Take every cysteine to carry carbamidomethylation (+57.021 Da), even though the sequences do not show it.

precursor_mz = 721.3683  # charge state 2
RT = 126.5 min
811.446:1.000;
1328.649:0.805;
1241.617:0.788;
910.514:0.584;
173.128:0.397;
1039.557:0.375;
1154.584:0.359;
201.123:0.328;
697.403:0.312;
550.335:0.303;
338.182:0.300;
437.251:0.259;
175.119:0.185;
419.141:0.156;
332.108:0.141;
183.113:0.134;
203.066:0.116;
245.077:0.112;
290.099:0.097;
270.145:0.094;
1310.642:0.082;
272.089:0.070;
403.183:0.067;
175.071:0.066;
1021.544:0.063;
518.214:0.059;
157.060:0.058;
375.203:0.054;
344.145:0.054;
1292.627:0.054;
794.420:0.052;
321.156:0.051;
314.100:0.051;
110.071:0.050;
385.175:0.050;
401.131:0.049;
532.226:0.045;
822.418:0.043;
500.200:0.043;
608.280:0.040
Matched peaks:
157.060 internal-SS-H2O
173.128 a2
175.071 internal-SS
175.119 y1
183.113 b2-H2O
201.123 b2
203.066 internal-SD
245.077 internal-DE
270.145 b3-H2O
272.089 internal-SSD-H2O
290.099 internal-SSD
314.100 internal-SDE-H2O
321.156 y2-NH3
332.108 internal-SDE
338.182 y2
344.145 internal-DEV
375.203 internal-NFL
385.175 b4-H2O
403.183 b4
419.141 internal-SSDE
437.251 y3
532.226 b5
550.335 y4
697.403 y5
794.420 y6-NH3
811.446 y6
910.514 y7
1021.544 y8-H2O
1039.557 y8
1154.584 y9
1241.617 y10
1310.642 y11-H2O
1328.649 y11
Proposed peptide: ISSDEVNFLVYR (near certain, 99%)
Mods: none
Monoisotopic mass: 1440.7249 Da
Error: -2.0 ppm
Explained intensity: 96%
Cleavages seen: 11 of 11
From protein: F-box-like/WD repeat-containing protein TBL1XR1 (Tbl1xr1, Q8BHJ5)
Taxon: Mus musculus
Neutral mass: 1440.722 Da
Order not shown by the fragments: none

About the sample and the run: Organism(s): Mus musculus. Conditions of this sample: strain: Flp-In T-REx 293; material: cells; genotype: TBLR1 knockout; treatment: bait: wild-type TBLR1-mCherry. The peptides come from proteins digested with trypsin. Fragmentation | HCD.